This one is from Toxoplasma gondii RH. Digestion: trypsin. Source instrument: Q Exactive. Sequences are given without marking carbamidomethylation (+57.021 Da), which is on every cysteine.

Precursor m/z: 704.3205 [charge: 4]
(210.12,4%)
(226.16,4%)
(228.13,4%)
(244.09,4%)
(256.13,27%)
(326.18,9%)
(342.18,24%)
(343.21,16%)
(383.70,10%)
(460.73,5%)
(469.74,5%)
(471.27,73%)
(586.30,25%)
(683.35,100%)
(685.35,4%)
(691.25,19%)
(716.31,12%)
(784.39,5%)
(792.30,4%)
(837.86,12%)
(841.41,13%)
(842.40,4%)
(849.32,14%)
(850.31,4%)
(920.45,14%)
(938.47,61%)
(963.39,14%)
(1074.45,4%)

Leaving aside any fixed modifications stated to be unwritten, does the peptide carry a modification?
No, none.

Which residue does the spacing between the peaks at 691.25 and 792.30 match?
The peaks are 101.05 apart, matching threonine (T) with residue mass 101.05.

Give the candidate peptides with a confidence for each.
SDGCRDTGPKLEDQDTTPGTPDGAPAR
P(correct): 0.99

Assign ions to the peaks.
226.16: int PK | 244.09: int DQ | 256.13: int TGP | 326.18: y3-NH3 | 342.18: y7(2+) | 343.21: y3 | 383.70: y8-H2O(2+) | 460.73: y10-H2O(2+) | 469.74: y10(2+) | 471.27: y5 | 586.30: y6 | 683.35: y7 | 691.25: b6 | 716.31: b13(2+) | 784.39: y8 | 792.30: b7 | 837.86: b15(2+) | 841.41: y9 | 849.32: b8 | 920.45: y10-H2O | 938.47: y10 | 1074.45: b10

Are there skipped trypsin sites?
Yes: after R5 and K10 (2 in all).

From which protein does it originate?
Acetyl-coA carboxylase (BN1205_071180, V4YZX5), residues 1089 to 1115.

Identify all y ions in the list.
y3, y5, y6, y7, y8, y9 and y10.